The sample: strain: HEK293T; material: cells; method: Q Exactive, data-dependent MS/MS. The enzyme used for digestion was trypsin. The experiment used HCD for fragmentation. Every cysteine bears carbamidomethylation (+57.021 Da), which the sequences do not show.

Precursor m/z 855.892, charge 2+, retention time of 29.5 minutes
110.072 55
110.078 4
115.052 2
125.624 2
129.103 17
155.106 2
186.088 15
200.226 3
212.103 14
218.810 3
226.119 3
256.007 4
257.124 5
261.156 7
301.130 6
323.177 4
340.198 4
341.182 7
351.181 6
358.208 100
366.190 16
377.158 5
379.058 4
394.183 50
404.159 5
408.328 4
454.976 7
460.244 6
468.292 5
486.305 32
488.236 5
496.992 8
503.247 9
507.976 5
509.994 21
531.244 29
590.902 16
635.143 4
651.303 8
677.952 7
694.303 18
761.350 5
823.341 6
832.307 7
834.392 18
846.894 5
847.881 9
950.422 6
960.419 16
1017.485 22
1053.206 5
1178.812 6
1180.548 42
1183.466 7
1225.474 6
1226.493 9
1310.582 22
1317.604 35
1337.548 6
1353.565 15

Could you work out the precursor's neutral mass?
The value is 1709.769 Da, the product of (m/z − 1.00728) and 2.

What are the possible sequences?
[Carbamyl]-AAAHHYGAQCDKPNK
Certainty: very strong, 99%
Alternatives: none close

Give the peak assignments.
y2 = 261.156 | y3 = 358.208 | y4 = 486.305 | y6 = 761.350 | y9 = 1017.485 | y10 = 1180.548 | y11 = 1317.604 | b1 = 115.052 | b2 = 186.088 | b3 = 257.124 | b4 = 394.183 | b5 = 531.244 | b6 = 694.303 | b9 = 950.422 | b11 = 1225.474 | b12 = 1353.565 | y1-18 = 129.103 | y3-18 = 340.198 | y3-17 = 341.182 | y4-18 = 468.292 | a4 = 366.190 | a5 = 503.247 | precursor-18^2 = 846.894 | internal PN = 212.103 | internal HY = 301.130 | internal CDK = 404.159 | imm. H = 110.072